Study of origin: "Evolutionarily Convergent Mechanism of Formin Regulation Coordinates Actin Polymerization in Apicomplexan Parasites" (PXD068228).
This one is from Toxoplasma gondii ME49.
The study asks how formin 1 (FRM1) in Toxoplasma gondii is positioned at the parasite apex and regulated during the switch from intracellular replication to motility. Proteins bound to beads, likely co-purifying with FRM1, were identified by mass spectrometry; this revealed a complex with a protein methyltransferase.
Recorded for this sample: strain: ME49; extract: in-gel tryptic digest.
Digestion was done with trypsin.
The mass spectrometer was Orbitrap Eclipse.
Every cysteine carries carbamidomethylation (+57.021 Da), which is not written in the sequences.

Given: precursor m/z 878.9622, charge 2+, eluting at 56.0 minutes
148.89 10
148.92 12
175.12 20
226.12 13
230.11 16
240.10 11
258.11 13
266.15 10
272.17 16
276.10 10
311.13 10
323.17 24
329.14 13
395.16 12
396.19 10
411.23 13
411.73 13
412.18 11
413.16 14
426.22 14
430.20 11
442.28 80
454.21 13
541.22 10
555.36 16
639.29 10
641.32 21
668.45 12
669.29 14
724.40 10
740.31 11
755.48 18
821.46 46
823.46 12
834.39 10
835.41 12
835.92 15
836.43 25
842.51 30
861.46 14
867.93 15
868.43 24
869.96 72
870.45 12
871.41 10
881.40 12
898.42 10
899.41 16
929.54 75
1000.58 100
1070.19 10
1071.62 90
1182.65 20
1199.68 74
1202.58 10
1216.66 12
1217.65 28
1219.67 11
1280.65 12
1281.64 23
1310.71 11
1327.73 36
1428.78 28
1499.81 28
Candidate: QEATQQAASSSILPAVR (0.99)
Modified residues: none; Molecular formula: C73H125N23O27; Calculated mass: 1755.9115 Da; Precursor mass error: -1.0 ppm; Share of listed intensity explained: 62%; Cleavages seen: 13 of 16; Protein: Sel1 repeat-containing protein (TGME49_254490, S8F782); Observed mass: 1755.910 Da
Fragment matches:
175.12,y(1) +R
442.28,y(4) +PAV
555.36,y(5) +L
668.45,y(6) +I
755.48,y(7) +S
842.51,y(8) +S
929.54,y(9) +S
1000.58,y(10) +A
1071.62,y(11) +A
1199.68,y(12) +Q
1327.73,y(13) +Q
1428.78,y(14) +T
1499.81,y(15) +A
258.11,b(2) +QE
329.14,b(3) +A
430.20,b(4) +T
1202.58,b(12)
1182.65,y(12)-NH3
1310.71,y(13)-NH3
240.10,b(2)-H2O
311.13,b(3)-H2O
412.18,b(4)-H2O
413.16,b(4)-NH3
541.22,b(5)-NH3
669.29,b(6)-NH3
740.31,b(7)-NH3
230.11,a(2)
869.96,parent-H2O++
870.45,parent-NH3++